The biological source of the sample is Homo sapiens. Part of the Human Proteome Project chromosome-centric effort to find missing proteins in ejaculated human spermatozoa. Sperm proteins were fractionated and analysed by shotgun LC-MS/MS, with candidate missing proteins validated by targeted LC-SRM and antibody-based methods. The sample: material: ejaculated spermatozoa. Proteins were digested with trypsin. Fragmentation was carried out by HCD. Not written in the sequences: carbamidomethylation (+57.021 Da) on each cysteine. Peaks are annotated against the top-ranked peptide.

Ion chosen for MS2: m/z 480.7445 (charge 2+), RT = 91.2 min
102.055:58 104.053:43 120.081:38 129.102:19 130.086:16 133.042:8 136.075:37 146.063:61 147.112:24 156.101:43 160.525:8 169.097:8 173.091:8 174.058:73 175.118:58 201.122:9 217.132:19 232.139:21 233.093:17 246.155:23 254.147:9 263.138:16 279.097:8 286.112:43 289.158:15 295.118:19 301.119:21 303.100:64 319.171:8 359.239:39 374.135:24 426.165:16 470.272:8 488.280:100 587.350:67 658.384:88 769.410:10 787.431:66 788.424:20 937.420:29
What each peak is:
y1 +R	175.118
y2 +A	246.155
y3 +L	359.239
y4 +E	488.280
y5 +V	587.350
y6 +A	658.384
y7 +E	787.431
b1 +(+42.01)-M	174.058
b2 +E	303.100
b3 +A	374.135
y4-H2O	470.272
y7-H2O	769.410
a1	146.063
immonium E	102.055
immonium M	104.053
Matches:
  (+42.01)-MEAVELAR (confidence 0.99)
Elemental formula: C40H69N11O14S | Monoisotopic mass: 959.4746 Da | Backbone bonds with an ion: 7 of 7 | From protein: E3 ubiquitin-protein ligase TRIM17 (TRIM17, Q9Y577) | Protein positions: 1-8 | Taxon: Homo sapiens | Precursor neutral mass: 959.474 Da